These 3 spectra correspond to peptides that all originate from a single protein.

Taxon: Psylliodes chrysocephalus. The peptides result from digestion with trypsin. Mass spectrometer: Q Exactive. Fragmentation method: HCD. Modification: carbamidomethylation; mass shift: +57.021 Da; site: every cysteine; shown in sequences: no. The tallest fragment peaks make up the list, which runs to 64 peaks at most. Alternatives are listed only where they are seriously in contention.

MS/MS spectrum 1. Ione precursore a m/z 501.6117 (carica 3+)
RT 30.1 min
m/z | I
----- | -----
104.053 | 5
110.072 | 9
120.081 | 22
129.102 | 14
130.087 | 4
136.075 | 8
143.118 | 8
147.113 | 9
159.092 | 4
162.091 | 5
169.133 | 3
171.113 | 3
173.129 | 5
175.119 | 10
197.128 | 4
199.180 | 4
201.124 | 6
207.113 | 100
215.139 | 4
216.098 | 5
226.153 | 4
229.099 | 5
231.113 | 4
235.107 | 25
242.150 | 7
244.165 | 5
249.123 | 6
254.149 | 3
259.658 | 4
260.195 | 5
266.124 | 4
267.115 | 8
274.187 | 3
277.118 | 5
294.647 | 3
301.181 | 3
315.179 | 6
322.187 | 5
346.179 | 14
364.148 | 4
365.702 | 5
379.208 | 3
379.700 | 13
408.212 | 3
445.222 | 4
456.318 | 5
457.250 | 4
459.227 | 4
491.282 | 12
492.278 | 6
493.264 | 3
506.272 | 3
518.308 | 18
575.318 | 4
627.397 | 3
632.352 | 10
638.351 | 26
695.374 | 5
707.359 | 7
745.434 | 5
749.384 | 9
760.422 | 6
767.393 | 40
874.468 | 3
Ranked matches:
  IGHALHELNPVFR (confident)
Assigned peaks:
ion	m/z
imm. H	110.072
imm. F	120.081
a2	143.118
b2	171.113
y1	175.119
y4²⁺	259.658
internal GHA	266.124
b6²⁺	315.179
y2	322.187
b4	379.208
b7²⁺	379.700
b9²⁺	493.264
y8²⁺	506.272
y4	518.308
y5	632.352
y12²⁺	695.374
y6	745.434
Likely co-fragmented peptide: SFEFGSTVK, 2+, precursor 501.25. Ions: y1 147.113, b2 235.107, b3 364.148, y5 491.282, y6 638.351, y7 767.393

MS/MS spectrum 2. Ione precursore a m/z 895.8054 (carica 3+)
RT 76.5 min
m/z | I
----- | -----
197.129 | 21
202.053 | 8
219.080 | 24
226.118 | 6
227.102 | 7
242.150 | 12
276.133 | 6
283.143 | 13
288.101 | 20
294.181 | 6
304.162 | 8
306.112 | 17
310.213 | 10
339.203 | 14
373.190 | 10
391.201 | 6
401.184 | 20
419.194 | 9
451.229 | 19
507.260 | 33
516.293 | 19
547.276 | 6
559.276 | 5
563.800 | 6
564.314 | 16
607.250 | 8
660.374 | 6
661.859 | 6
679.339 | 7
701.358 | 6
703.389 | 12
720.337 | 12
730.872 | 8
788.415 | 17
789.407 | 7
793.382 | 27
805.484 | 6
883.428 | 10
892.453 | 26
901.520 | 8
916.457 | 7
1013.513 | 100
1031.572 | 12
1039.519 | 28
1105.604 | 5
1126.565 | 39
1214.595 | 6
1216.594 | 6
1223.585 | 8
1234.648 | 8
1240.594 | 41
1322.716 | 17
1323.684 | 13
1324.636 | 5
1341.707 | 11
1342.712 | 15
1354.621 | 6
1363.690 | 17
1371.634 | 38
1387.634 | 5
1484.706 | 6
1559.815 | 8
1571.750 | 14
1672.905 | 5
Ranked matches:
  IKEAAFQLGFEEPVIPQSMYIFK (confident)
Assigned peaks:
ion	m/z
y2	294.181
internal PVI	310.213
internal IPQ	339.203
internal EAAF	419.194
y8²⁺	507.260
y9²⁺	563.800
internal PQSMY	607.250
b6	660.374
y11²⁺	661.859
y5	701.358
internal PQSMYI	720.337
b13²⁺	730.872
b8	901.520
y7	916.457
y8	1013.513
b10	1105.604
b11	1234.648
y11	1322.716
b12	1363.690
b14	1559.815
b15	1672.905

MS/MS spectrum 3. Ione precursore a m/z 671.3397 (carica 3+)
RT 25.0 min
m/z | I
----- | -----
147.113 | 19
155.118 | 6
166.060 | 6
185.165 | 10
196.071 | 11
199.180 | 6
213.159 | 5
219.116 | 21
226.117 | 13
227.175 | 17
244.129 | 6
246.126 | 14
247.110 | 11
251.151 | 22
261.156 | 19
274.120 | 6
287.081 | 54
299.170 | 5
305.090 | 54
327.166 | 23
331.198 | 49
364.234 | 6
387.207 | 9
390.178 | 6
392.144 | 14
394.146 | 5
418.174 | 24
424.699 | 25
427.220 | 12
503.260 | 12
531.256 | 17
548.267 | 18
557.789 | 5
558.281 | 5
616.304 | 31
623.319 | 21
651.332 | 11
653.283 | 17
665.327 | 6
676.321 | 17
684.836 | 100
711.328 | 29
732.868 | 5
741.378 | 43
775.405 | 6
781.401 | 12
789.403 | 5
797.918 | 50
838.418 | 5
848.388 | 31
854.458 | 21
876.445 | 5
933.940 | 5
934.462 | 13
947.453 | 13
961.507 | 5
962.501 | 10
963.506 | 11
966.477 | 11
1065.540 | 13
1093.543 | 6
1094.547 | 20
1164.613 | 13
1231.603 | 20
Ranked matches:
  GSCILIHGQVVHYSEANK (confident)
Assigned peaks:
ion	m/z
y1	147.113
internal IL-CO	199.180
internal IL	227.175
y2-NH3	244.129
internal CI-CO	246.126
internal IH	251.151
y2	261.156
internal CI	274.120
b3-H2O	287.081
b3	305.090
internal LIH	364.234
internal CIL	387.207
a4	390.178
b4	418.174
y7²⁺	424.699
a5	503.260
b5	531.256
y5	548.267
y11²⁺	616.304
y16³⁺	623.319
b12²⁺	651.332
p-H2O³⁺	665.327
y12-NH3²⁺	676.321
y12²⁺	684.836
y6	711.328
b13²⁺	732.868
y13²⁺	741.378
b7	781.401
y14-NH3²⁺	789.403
y14²⁺	797.918
b8	838.418
y7	848.388
y15²⁺	854.458
y16²⁺	934.462
y8	947.453
b9	966.477
b10	1065.540
b11	1164.613
y11	1231.603

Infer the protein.
Uncharacterized protein (PSYICH_LOCUS15246, A0A9P0DCC4).

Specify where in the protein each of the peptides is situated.
IGHALHELNPVFR (69-81), IKEAAFQLGFEEPVIPQSMYIFK (89-111), GSCILIHGQVVHYSEANK (214-231).

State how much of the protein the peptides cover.
Covered residues: 54/269 (20%).